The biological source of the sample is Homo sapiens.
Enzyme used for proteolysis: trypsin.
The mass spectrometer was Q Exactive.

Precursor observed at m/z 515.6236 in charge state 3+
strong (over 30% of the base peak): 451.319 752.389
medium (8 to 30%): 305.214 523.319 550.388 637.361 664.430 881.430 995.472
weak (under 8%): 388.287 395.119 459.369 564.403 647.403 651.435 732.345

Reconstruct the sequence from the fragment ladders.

Precursor record: m/z 515.6236 | charge 3+ | neutral mass 1543.849 Da.

y ions in order from the C-terminus, measured from water plus a proton (19.018):
y1 451.319: +432.301 = K(+304.21)
y2 550.388: +99.069 = V
y3 664.430: +114.042 = N
From: last y ion; to: whole peptide (MH+); difference: 880.43 = an unresolved gap

b-ion series, N-terminus onward, starting at 1.007 (a proton):
b2 523.319: +522.312 = a gap (could be A + F, after taking off the terminal +304.21, in either order)
b3 637.361: +114.042 = N
b4 752.389: +115.028 = D
b5 881.430: +129.041 = E
b6 995.472: +114.042 = N
Between the last b ion and the whole peptide (MH+ - H2O): 531.37 = a gap (could be K(+304.21) + V, in either order)

These singly charged ions give only part of the sequence: [gap 522.312]NDENVK[+304.2071].

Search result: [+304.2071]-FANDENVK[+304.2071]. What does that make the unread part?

The gap of 522.312 is [+304.2071]-FA, calculated 522.313.
Calculated mass 1543.849 Da; observed 1543.849 Da.

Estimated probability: 0.99
Fragment annotation:
ion	m/z
y1	451.32
b4	752.39
b2	523.32
b6	995.47
b5	881.43
y2	550.39
b3	637.36
y3	664.43
cleaved tag	305.21
y3-17	647.40